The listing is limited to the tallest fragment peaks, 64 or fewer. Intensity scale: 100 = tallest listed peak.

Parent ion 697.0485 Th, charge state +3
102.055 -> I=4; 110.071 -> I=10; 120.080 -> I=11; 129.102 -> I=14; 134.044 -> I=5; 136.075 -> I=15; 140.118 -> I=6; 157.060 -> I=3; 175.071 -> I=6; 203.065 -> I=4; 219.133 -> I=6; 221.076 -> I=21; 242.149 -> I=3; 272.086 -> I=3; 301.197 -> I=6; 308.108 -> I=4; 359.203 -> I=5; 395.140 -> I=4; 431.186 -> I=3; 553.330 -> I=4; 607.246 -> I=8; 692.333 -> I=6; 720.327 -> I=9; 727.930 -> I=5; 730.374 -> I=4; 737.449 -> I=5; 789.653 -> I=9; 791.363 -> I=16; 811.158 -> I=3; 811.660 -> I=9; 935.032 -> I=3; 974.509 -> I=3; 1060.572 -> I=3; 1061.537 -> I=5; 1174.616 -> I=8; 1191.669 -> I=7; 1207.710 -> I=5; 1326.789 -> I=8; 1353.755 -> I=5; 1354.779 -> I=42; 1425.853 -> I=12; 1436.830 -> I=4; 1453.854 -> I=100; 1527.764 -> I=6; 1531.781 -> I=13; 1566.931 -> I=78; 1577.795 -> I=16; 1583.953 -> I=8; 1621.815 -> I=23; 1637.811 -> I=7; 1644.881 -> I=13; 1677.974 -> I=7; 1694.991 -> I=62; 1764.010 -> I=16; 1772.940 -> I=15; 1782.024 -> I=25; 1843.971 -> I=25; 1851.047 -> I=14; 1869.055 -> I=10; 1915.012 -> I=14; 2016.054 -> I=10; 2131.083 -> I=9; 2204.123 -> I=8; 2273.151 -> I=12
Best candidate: KPVEVIALSRNFVLQSSSD
Match probability: 0.99
Calculated mass: 2088.1215 Da; Precursor mass error: +1.0 ppm; Explained intensity: 57%; Bonds covered: 10 of 18; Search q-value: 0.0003; Source protein: Immunoglobulin superfamily member 3 (IGSF3, F1MJ00); Position in protein: 191-209; Precursor neutral mass: 2088.124 Da; Order taken from the database: K1-V5, I6-A7, L8-N11
Marked peaks:
y1 134.044
y2 221.076
y3 308.108
y4 395.140
b5 553.330
b7 737.449
b11 1207.710
b12 1354.779
b13 1453.854
b14 1566.931
b15 1694.991
b16 1782.024
b17 1869.055
b17++ 935.032
y2-H2O 203.065
b13-NH3 1436.830
b15-NH3 1677.974
b16-H2O 1764.010
b17-H2O 1851.047
a12 1326.789
a13 1425.853
SS-H2O internal 157.060
SS internal 175.071
LQ internal 242.149
immonium E 102.055
immonium F 120.080

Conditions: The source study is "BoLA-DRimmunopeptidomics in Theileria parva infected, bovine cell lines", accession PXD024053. Sample species: Bos taurus. No protease was used to prepare these peptides.